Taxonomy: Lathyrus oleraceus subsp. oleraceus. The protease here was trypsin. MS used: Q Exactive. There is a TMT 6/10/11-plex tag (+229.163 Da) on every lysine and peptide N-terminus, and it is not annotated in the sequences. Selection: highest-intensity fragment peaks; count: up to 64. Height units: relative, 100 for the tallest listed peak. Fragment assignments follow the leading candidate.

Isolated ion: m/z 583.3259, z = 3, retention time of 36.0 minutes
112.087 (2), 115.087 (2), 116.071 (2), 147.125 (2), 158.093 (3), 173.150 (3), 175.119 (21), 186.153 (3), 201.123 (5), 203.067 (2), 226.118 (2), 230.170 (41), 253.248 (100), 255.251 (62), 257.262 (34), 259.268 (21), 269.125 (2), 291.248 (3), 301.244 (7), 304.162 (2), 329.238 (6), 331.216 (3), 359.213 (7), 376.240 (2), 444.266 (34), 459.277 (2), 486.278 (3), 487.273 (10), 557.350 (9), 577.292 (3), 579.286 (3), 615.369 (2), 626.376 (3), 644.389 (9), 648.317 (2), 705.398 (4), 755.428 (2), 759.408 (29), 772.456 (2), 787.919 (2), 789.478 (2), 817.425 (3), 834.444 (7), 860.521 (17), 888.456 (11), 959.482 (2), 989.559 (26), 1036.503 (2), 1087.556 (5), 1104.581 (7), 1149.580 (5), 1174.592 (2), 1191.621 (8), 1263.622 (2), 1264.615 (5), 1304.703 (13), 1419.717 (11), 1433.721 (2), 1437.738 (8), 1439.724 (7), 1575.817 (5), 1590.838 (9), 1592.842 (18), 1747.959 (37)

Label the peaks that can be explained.
  175.119 y1 +R
  304.162 y2 +E
  331.216 y3++ +K
  789.478 y4 +Q
  860.521 y5 +A
  989.559 y6 +E
  1104.581 y7 +D
  1191.621 y8 +S
  1304.703 y9 +I
  1419.717 y10 +D
  329.238 b1 +V
  444.266 b2 +D
  557.350 b3 +I
  644.389 b4 +S
  759.408 b5 +D
  888.456 b6 +E
  959.482 b7 +A
  1087.556 b8 +Q
  158.093 y1-NH3
  772.456 y4-NH3
  486.278 y6-H2O++
  1174.592 y8-NH3
  626.376 b4-H2O
  301.244 a1
  1747.959 prec
  615.369 int QKE
  112.087 imm R-NH3
  230.170 tag ion

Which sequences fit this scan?
VDISDEAQKER (prob. 99%)

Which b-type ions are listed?
b1, b2, b3, b4, b5, b6, b7 and b8.